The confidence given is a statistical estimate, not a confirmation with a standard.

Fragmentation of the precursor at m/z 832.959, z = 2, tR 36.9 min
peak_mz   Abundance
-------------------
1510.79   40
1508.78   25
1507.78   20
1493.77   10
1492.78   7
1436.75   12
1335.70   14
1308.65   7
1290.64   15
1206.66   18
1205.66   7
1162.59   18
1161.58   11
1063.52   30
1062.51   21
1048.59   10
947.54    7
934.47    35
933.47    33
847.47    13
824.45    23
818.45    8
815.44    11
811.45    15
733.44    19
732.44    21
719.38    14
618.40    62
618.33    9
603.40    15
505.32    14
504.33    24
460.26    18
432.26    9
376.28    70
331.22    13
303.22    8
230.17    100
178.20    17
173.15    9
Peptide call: [TMT6plex]-TEGTTVDEVQK[TMT6plex]
Match confidence: 99%
Modified residues: a TMT 6/10/11-plex tag on the N-terminus and a TMT 6/10/11-plex tag on K11 | Theoretical neutral mass: 1663.9034 Da | Intensity explained: 51% | Bonds covered: 9 of 10 | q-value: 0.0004 | Observed mass: 1663.903 Da
Fragment annotation: cleaved tag (230.17); y1 (376.28); b7 13C (934.47); b7 (933.47); y2 (504.33); y4 (732.44); b8 (1062.51); b2 (460.26); y3 (603.40); b5 (719.38); y5 (847.47); b1 (331.22); b9 (1161.58); a2 (432.26); b4 (618.33); a1 (303.22); b6 (818.45); y9 (1205.66)

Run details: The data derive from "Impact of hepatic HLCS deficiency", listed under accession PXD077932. Sample source (organism): Mus musculus. Liver lysed in 8 M urea/TEAB, digested with LysC and trypsin, TMT 10-plex labelled, basic pH reverse-phase fractionation into 24 fractions, each run 2 h on Easy nLC 1200 with Orbitrap Fusion Lumos, HCD MS2. Recorded for this sample: run type: fraction series; material: liver; genotype: Hlcs floxed; time: 24 h fasted; tmt mix: eGFP-injected control and iCre-injected Hlcs liver knockout; fraction: 23. Enzyme used for proteolysis: trypsin. The spectra come from Orbitrap Fusion Lumos, and fragmentation was by HCD.